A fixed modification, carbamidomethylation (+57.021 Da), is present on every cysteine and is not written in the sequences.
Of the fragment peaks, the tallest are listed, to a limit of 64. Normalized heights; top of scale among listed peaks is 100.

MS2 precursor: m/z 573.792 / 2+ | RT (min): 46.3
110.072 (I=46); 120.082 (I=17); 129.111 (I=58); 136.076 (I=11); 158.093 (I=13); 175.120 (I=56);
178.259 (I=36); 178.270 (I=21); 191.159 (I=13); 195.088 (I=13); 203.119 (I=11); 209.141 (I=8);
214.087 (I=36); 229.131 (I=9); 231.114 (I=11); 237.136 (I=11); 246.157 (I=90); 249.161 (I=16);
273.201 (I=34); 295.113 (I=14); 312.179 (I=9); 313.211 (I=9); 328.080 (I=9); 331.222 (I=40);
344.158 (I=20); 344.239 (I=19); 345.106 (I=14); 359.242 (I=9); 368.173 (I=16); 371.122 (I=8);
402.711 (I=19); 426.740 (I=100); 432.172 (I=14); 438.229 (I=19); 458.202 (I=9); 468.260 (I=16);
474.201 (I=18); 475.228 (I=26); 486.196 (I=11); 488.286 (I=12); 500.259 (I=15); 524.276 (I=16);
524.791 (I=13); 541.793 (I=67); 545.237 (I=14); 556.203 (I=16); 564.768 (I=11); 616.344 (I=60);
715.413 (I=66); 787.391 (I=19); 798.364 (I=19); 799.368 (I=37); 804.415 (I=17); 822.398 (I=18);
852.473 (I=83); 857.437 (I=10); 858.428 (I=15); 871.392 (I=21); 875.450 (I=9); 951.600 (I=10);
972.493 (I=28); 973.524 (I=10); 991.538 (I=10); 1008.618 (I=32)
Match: FM(ox)HVQELAR
Estimated confidence: 0.99
Formula: C50H79N15O14S
Theoretical neutral mass: 1145.5652 Da
Bonds covered: 8 of 8
Protein: UDP-N-acetylglucosamine 1-carboxyvinyltransferase (murA, Q2KCP0)
Location: 344-352
Protein's organism: Rhizobium etli
Observed mass: 1145.569 Da
Stretches of unproven order: none
Ions assigned: 110.072 -> Imm-H, 120.082 -> Imm-F, 158.093 -> y1-NH3, 175.120 -> y1, 229.131 -> y2-NH3, 231.114 -> b2-CH4SO, 246.157 -> y2, 295.113 -> b2, 359.242 -> y3, 368.173 -> b3-CH4SO, 426.740 -> y7++, 432.172 -> b3, 468.260 -> y8-CH4SO++, 488.286 -> y4, 500.259 -> y8++, 541.793 -> parent-CH4SO++, 616.344 -> y5, 715.413 -> y6, 852.473 -> y7

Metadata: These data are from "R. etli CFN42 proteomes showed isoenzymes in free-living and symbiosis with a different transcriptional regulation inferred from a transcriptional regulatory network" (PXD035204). The sample comes from Rhizobium etli CFN 42. Conditions of this sample: strain: CFN42; material: bacteroids from root nodules; setting: symbiosis with Phaseolus vulgaris; time: 18 days post-inoculation. The digestion used trypsin. Fragment spectra were generated by HCD and measured on LTQ.